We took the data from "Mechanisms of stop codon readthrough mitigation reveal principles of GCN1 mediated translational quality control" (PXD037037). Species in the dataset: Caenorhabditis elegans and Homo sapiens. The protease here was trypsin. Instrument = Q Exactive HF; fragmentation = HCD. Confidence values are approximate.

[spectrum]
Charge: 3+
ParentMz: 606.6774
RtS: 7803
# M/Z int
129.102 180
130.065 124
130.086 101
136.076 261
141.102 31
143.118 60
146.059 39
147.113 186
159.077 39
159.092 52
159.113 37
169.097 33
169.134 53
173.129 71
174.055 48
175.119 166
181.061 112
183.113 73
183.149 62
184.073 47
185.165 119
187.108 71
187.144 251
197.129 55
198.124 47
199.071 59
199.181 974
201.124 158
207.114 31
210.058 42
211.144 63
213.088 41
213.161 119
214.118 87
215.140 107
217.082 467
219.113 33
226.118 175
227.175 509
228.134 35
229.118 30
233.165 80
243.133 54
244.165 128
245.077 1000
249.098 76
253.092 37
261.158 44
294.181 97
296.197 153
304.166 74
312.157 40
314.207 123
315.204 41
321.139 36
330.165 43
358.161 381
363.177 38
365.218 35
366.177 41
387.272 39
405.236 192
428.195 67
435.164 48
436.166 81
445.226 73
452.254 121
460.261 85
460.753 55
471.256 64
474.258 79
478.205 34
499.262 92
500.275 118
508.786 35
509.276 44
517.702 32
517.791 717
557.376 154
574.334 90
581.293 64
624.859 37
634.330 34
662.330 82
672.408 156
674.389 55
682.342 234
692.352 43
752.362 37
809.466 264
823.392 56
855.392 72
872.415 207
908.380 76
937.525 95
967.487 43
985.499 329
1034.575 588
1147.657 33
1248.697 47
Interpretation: DELLVTLPQHDAVIVR, probability 99%
Modified residues: none; Calculated mass: 1817.0047 Da; Explained intensity: 41%; Bonds covered: 12 of 15; Protein's organism: Caenorhabditis elegans
Annotation:
175.119 y1+
217.082 a2+
245.077 b2+
296.197 internal LVT-H2O
314.207 internal LVT
330.165 a3+
358.161 b3+
363.177 internal PQH
387.272 y3+
405.236 y7++
460.261 y8-H2O++
460.753 y8-NH3++
478.205 internal PQHD
508.786 y9-H2O++
509.276 y9-NH3++
517.791 y9++
557.376 y5+
574.334 y10++
624.859 y11++
672.408 y6+
674.389 y12++
809.466 y7+
937.525 y8+
1034.575 y9+
1147.657 y10+
1248.697 y11+